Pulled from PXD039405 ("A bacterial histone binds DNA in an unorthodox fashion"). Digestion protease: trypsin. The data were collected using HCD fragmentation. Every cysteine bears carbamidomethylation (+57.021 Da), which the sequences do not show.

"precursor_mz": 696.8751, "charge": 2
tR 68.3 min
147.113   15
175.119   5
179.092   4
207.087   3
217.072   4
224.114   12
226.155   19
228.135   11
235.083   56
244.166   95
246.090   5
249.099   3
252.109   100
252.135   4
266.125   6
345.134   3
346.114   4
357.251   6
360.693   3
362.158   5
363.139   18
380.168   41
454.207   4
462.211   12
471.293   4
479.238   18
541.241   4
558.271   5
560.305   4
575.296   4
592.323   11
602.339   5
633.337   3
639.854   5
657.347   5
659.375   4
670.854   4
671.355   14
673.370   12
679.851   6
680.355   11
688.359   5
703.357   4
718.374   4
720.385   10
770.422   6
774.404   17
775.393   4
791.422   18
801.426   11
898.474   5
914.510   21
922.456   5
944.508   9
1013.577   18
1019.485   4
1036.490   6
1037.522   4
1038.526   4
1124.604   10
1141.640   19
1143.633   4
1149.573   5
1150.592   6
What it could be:
1. NHQVLQAMNLPK, 99%
Modifications: none; Molecular formula: C60H101N19O17S; Calculated mass: 1391.7344 Da; Precursor error: +0.9 ppm; Backbone bonds with an ion: 11 of 11; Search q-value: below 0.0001; Organism: Bdellovibrio bacteriovorus; Precursor neutral mass: 1391.736 Da
Peak annotations: b2 252.109, y2 244.166, b2-17 235.083, b3 380.168, y8 914.510, y10 1141.640, y2-18 226.155, y9 1013.577, b3-17 363.139, b4 479.238, b7 791.422, y1 147.113, b4-17 462.211, y6 673.370, a2 224.114, internal-QV 228.135, b5 592.323, y7 801.426, b6 720.385, y10-17 1124.604, internal-HQ 266.125, b9 1036.490, y3 357.251, y11(2+) 639.854, parent-17(2+) 688.359, internal-MN 246.090, b8 922.456, b10 1149.573, b3-18 362.158, y5 602.339, b9-17 1019.485, b10(2+) 575.296, y4 471.293, b6-17 703.357, b6(2+) 360.693